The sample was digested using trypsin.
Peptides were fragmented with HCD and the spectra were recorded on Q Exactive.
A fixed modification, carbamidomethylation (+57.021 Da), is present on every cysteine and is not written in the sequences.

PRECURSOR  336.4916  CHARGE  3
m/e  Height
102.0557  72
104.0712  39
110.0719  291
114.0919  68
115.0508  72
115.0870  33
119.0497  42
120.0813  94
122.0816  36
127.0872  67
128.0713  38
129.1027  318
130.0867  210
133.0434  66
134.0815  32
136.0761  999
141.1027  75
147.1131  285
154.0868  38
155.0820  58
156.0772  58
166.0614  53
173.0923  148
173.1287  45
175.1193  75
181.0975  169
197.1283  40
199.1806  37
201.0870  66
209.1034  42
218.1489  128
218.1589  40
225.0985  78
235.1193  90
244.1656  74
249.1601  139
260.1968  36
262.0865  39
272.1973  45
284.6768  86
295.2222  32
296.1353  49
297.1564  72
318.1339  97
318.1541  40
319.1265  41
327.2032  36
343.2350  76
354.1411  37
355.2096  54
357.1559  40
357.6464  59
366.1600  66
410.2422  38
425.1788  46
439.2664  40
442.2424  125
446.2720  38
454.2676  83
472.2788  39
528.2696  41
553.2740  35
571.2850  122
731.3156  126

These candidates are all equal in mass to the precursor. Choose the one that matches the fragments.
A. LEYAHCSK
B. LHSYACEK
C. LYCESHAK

C fits best.

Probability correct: 0.99
Fragment matches: 102.06 imm E, 110.07 imm H, 129.10 y1-H2O, 130.09 y1-NH3, 133.04 imm C(cam), 136.08 imm Y, 147.11 y1, 209.10 int HA, 218.15 y2, 225.10 int SH, 249.16 a2, 296.14 int SHA, 354.14 int ESH, 355.21 y3, 357.16 y6-H2O(2+), 357.65 y6-NH3(2+), 366.16 y6(2+), 425.18 int ESHA, 442.24 y4, 553.27 y5-H2O, 571.29 y5, 731.32 y6